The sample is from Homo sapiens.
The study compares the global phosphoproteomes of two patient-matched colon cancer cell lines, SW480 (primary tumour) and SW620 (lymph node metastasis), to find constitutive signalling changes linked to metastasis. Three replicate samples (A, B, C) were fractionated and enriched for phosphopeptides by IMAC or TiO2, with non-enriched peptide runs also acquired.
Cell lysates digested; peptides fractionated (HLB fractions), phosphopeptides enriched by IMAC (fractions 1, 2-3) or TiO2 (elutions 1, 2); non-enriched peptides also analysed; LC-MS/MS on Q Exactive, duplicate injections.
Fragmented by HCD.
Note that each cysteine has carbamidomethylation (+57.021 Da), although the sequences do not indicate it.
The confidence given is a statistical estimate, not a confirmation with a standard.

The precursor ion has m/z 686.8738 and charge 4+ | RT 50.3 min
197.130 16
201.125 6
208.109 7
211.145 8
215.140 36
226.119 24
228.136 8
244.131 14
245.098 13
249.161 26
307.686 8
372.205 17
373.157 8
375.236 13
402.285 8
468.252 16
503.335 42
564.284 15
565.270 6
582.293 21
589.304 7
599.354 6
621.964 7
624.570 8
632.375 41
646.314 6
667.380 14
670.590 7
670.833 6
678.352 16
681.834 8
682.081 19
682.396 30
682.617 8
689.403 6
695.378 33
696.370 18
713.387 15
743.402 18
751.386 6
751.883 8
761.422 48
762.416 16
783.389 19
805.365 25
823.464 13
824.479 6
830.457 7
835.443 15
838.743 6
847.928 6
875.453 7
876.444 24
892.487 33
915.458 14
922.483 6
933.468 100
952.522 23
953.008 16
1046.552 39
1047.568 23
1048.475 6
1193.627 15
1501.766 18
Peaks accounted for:
mz,ion
402.285,y3 +VRK
503.335,y4 +T
632.375,y5 +E
761.422,y6 +E
876.444,y7 +D
933.468,y8 +G
1046.552,y9 +L
1193.627,y10 +F
783.389,y13^2 +PM[Oxidation]Q
713.387,b6
307.686,y5-18^2
743.402,y6-18
372.205,y6-18^2
915.458,y8-18
1501.766,y13-64
751.386,y13-64^2
468.252,b4-18
582.293,b5-18
695.378,b6-18
823.464,b7-18
215.140,a2
682.617,precursor-17^4
201.125,internal TV
211.145,internal PI
228.136,internal NL
244.131,internal DK
245.098,internal PM[Oxidation]
373.157,internal PM[Oxidation]Q
751.883,y13-64^2 iso1
Peptide call: ELDKNLKPIKPM[Oxidation]QFLGDEETVRK
Confidence: 90%
Modified residues: oxidation on M12; Elemental formula: C121H202N32O38S; Theoretical neutral mass: 2743.4579 Da; Error: +3.0 ppm; Matched intensity: 58%; Protein's organism: Homo sapiens; Observed mass: 2743.466 Da